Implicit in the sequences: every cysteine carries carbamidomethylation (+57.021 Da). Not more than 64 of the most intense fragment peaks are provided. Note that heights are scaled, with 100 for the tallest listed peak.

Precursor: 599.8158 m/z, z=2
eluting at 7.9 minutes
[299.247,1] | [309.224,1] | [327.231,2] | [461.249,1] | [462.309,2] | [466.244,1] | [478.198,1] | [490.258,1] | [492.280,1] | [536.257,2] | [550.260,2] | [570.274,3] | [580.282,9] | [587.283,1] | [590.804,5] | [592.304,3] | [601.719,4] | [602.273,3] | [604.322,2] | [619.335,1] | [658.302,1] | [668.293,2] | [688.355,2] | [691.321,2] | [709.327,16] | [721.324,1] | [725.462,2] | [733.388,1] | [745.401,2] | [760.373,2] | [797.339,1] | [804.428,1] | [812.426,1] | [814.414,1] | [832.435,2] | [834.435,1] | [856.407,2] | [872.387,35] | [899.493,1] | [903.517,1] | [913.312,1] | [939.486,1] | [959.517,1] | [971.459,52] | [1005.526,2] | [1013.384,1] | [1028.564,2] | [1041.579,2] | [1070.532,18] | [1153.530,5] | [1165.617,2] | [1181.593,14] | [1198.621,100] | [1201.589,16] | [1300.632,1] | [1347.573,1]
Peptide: KVVYENAYGR
Estimated confidence: near certain, 99%
Modified residues: none
Calculated monoisotopic mass: 1197.6142 Da
Precursor mass error: +2.4 ppm
Intensity explained: 71%
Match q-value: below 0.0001
Protein: Thioredoxin reductase 1, cytoplasmic (Txnrd1, Q9JMH6)
Taxon: Mus musculus
Observed mass: 1197.617 Da
Annotation:
[299.247,1] <a_3> | [309.224,1] <b_3-H2O> | [327.231,2] <unknown> | [461.249,1] <unknown> | [462.309,2] <unknown> | [466.244,1] <y_4> | [478.198,1] <unknown> | [490.258,1] <unknown> | [492.280,1] <unknown> | [536.257,2] <unknown> | [550.260,2] <unknown> | [570.274,3] <unknown> | [580.282,9] <y_5> | [587.283,1] <unknown> | [590.804,5] <p-H2O++> | [592.304,3] <unknown> | [601.719,4] <unknown> | [602.273,3] <unknown> | [604.322,2] <unknown> | [619.335,1] <b_5> | [658.302,1] <unknown> | [668.293,2] <unknown> | [688.355,2] <unknown> | [691.321,2] <y_6-H2O> | [709.327,16] <y_6> | [721.324,1] <unknown> | [725.462,2] <unknown> | [733.388,1] <b_6> | [745.401,2] <unknown> | [760.373,2] <unknown> | [797.339,1] <unknown> | [804.428,1] <b_7> | [812.426,1] <unknown> | [814.414,1] <unknown> | [832.435,2] <unknown> | [834.435,1] <unknown> | [856.407,2] <unknown> | [872.387,35] <y_7> | [899.493,1] <unknown> | [903.517,1] <unknown> | [913.312,1] <unknown> | [939.486,1] <unknown> | [959.517,1] <unknown> | [971.459,52] <y_8> | [1005.526,2] <unknown> | [1013.384,1] <unknown> | [1028.564,2] <unknown> | [1041.579,2] <unknown> | [1070.532,18] <y_9> | [1153.530,5] <unknown> | [1165.617,2] <unknown> | [1181.593,14] <unknown> | [1198.621,100] <p> | [1201.589,16] <unknown> | [1300.632,1] <unknown> | [1347.573,1] <unknown>

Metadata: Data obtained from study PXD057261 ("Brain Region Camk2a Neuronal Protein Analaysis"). Sample: Mus musculus. Conditions of this sample: extract: BONCAT-labelled protein enrichment (DBCO beads). Digestion was done with trypsin. The instrument was timsTOF Pro.